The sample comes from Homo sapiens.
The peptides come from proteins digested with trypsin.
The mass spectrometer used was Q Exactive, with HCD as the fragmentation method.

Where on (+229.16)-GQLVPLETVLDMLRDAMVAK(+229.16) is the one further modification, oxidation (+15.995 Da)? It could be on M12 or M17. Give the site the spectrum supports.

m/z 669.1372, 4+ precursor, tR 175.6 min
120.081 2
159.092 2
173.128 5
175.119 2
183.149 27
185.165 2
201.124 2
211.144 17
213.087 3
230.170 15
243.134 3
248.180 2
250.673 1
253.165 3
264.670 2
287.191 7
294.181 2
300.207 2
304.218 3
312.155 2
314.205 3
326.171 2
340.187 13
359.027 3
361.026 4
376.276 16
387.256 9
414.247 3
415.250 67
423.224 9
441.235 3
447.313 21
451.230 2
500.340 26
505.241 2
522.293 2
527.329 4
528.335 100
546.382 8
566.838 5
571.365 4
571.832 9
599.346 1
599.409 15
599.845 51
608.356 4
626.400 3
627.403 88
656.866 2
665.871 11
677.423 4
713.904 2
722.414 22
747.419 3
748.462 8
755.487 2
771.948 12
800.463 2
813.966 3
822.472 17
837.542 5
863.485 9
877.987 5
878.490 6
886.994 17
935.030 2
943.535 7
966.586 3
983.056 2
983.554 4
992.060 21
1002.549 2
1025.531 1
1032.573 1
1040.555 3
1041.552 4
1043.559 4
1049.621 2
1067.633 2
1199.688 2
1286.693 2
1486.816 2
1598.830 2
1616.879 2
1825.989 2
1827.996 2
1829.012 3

M12 is the site: (+229.16)-GQLVPLETVLDM(+15.99)LRDAMVAK(+229.16). M12, not M17, is consistent with y8^2+ at 566.838, y5 at 748.462 and y6 at 863.485.

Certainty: fairly high, 90%
What each peak is: 173.128 is internal TV-CO, 183.149 is internal PL-CO, 201.124 is internal TV, 211.144 is internal PL, 230.170 is whole tag, 243.134 is internal LE, 287.191 is b1, 314.205 is internal TVL, 340.187 is internal PLE, 376.276 is y1, 387.256 is a2, 415.250 is b2, 441.235 is internal PLET, 447.313 is y2, 500.340 is a3, 528.335 is b3, 546.382 is y3, 566.838 is y8^2+, 599.409 is a4, 627.403 is b4, 677.423 is y4, 748.462 is y5, 837.542 is b6, 863.485 is y6, 966.586 is b7, 1049.621 is b8-H2O, 1067.633 is b8